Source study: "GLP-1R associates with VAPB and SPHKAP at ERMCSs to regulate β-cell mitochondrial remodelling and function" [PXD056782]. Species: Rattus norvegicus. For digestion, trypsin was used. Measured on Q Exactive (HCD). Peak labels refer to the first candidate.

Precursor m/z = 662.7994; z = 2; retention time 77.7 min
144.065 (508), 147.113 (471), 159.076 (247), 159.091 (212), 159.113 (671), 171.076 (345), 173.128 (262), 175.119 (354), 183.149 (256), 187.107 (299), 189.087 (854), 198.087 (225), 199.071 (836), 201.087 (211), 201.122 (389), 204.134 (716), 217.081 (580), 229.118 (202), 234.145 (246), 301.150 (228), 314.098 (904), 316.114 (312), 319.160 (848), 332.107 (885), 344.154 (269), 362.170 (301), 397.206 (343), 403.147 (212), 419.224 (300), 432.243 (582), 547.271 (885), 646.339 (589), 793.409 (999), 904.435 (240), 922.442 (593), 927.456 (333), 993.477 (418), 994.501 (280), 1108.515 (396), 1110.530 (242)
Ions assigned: 147.113 (y1 +K) | 204.134 (y2 +G) | 319.160 (y3 +D) | 432.243 (y4 +I) | 547.271 (y5 +D) | 646.339 (y6 +V) | 793.409 (y7 +F) | 397.206 (y7²⁺) | 922.442 (y8 +E) | 993.477 (y9 +A) | 1108.515 (y10 +D) | 217.081 (b2 +DT) | 332.107 (b3 +D) | 403.147 (b4 +A) | 187.107 (y2-NH3) | 301.150 (y3-H2O) | 904.435 (y8-H2O) | 199.071 (b2-H2O) | 314.098 (b3-H2O) | 189.087 (a2) | 201.087 (internal AE) | 201.122 (internal DI-CO) | 229.118 (internal DI) | 316.114 (internal DAE) | 362.170 (internal FVD)
Peptide call: DTDAEFVDIDGK
Estimated confidence: 99%
Formula: C56H85N13O24
Calculated monoisotopic mass: 1323.5830 Da
Mass error: +0.9 ppm
Bond coverage: 10 of 11
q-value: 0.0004